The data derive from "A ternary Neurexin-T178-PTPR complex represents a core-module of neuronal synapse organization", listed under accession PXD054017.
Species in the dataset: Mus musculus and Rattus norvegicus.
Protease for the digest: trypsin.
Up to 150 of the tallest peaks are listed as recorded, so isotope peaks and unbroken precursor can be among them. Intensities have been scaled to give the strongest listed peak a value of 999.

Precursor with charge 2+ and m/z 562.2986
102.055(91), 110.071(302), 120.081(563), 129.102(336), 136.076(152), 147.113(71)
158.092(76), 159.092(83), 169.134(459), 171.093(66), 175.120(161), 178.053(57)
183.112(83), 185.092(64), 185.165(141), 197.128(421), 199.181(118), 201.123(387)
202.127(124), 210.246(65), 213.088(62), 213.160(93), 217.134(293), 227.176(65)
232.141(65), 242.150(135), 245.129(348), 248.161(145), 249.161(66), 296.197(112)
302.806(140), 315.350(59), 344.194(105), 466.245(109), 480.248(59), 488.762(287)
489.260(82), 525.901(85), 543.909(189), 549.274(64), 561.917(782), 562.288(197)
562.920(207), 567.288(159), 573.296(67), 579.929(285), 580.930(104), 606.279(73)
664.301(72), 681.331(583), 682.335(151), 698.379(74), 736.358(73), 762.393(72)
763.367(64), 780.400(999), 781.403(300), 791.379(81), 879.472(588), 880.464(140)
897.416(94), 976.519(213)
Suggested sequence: FPVVNTAYGR (99%)
Molecular formula: C52H78N14O14
Theoretical neutral mass: 1122.5822 Da
Precursor mass error: +0.4 ppm
Share of listed intensity explained: 56%
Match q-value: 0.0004
Residues the ladder does not order: A7-Y8
Peak labels:
780.400 → y7
879.472 → y8
681.331 → y6
120.081 → immonium F
169.134 → int PV-CO
197.128 → int PV
245.129 → b2
781.403 → y7 isotope
217.134 → a2
488.762 → y9++
976.519 → y9
175.120 → y1
567.288 → y5
136.076 → immonium Y
682.335 → y6 isotope
296.197 → int PVV
466.245 → y4
344.194 → b3
489.260 → y9++ isotope
158.092 → y1-NH3
762.393 → y7-H2O
664.301 → y6-NH3
232.141 → y2
763.367 → y7-NH3
549.274 → y5-H2O
480.248 → y9-NH3++